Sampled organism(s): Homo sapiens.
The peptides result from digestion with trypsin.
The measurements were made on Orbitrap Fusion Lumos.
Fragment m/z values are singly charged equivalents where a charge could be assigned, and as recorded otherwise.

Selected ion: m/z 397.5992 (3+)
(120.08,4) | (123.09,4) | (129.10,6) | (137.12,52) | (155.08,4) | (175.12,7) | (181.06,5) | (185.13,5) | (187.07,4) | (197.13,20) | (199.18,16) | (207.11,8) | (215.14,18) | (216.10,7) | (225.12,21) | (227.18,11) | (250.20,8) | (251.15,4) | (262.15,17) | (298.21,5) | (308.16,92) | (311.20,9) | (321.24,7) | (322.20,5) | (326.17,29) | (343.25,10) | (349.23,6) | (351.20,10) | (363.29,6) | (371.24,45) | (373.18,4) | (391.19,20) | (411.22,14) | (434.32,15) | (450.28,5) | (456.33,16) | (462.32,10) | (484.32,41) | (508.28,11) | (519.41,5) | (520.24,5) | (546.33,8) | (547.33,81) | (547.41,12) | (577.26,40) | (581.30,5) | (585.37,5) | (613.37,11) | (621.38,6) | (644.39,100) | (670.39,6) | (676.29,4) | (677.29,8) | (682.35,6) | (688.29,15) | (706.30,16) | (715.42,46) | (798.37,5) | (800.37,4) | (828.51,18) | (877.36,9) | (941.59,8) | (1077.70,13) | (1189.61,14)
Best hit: IK(+8)IIAPPER(+10)K(+8) 0.99
Precursor mass error: +0.1 ppm | Backbone bonds with an ion: 8 of 9 | Residues the ladder does not order: R9-K10
Peak labels:
* 321.24 = y2
* 450.28 = y3
* 547.33 = y4
* 644.39 = y5
* 715.42 = y6
* 828.51 = y7
* 941.59 = y8
* 1077.70 = y9
* 250.20 = b2
* 363.29 = b3
* 547.41 = b5
* 137.12 = y1-H2O
* 519.41 = a5
* 298.21 = int. IIA
* 434.32 = int. K(+8)IIA